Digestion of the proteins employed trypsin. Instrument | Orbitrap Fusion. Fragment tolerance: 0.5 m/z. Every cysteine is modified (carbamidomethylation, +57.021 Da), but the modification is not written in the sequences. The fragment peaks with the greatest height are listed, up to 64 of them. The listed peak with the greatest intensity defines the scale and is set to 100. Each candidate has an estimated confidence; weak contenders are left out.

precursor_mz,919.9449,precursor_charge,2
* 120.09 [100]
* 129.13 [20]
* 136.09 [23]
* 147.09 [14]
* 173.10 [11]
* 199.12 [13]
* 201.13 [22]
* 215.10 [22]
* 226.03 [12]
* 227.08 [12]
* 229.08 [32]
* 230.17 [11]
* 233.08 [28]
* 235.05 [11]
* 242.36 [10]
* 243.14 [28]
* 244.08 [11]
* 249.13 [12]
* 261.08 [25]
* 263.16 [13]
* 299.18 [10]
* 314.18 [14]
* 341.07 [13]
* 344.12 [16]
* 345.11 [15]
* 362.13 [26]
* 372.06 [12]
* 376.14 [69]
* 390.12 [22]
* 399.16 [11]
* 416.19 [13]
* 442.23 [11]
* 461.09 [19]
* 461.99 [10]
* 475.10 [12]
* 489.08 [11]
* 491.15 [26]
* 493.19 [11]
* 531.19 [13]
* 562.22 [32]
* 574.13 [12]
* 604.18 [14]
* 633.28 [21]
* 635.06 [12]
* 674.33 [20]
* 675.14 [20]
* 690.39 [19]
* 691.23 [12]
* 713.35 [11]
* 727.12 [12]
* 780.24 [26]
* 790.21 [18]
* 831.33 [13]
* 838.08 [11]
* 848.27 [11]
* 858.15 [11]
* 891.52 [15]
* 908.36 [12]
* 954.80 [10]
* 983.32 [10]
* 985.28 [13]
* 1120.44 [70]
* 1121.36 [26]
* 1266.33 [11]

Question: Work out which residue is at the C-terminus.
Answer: The residue is lysine (K).

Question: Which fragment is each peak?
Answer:
  120.09 immonium F
  129.13 y1-H2O
  147.09 y1
  201.13 a2
  229.08 b2
  344.12 y3-H2O
  362.13 y3
  376.14 b3
  475.10 y4
  489.08 b4
  562.22 y5
  604.18 b5
  633.28 y6
  780.24 y7
  908.36 y8
  1120.44 y10
  1121.36 y10+i

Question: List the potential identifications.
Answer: LDFLDDPDQFASINTK, probability 99%

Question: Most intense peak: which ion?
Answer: m/z 120.09 is immonium F: the immonium ion of phenylalanine.

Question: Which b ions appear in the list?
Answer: b2, b3, b4 and b5.

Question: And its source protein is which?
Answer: RE59232p (CG7477, Q9VEG8, Drosophila melanogaster), residues 93 to 108.